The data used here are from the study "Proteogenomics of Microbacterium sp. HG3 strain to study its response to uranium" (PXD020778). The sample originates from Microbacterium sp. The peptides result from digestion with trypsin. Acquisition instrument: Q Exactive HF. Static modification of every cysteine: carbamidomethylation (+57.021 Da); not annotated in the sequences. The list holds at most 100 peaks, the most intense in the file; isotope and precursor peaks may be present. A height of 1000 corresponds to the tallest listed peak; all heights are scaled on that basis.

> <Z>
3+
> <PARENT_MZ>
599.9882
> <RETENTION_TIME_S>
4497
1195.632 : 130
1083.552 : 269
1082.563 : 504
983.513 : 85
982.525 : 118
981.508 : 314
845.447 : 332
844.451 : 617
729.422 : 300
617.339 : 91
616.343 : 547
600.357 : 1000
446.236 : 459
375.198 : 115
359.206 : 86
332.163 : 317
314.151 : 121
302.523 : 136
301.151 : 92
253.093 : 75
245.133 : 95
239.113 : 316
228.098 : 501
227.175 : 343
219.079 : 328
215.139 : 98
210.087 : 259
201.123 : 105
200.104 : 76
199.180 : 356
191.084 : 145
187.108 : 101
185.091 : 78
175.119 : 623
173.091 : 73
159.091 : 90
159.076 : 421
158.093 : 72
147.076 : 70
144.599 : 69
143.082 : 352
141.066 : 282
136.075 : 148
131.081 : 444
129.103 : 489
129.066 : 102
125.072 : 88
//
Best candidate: GTSMLLITHDLGLAAER
Match probability: 0.99
Modified residues: none | Elemental formula: C77H132N22O25S | Calculated mass: 1796.9455 Da | Error: -1.5 ppm | Backbone bonds with an ion: 10 of 16 | Precursor neutral mass: 1796.943 Da | Order not fixed by the main ion series: G1-T2, S3-L6, G12-L13, A15-E16
Fragment assignments:
175.119 y(1)
375.198 y(3)
446.236 y(4)
616.343 y(6)
729.422 y(7)
844.451 y(8)
981.508 y(9)
1082.563 y(10)
1195.632 y(11)
159.076 b(2)
158.093 y(1)-17
141.066 b(2)-18
228.098 b(3)-18
131.081 a(2)
143.082 internal-AA
191.084 internal-SM-28
199.180 internal-LL-28
215.139 internal-IT
219.079 internal-SM
227.175 internal-LL
239.113 internal-TH
245.133 internal-ML
253.093 internal-HD
314.151 internal-SML-18
332.163 internal-SML
845.447 y(8) isotope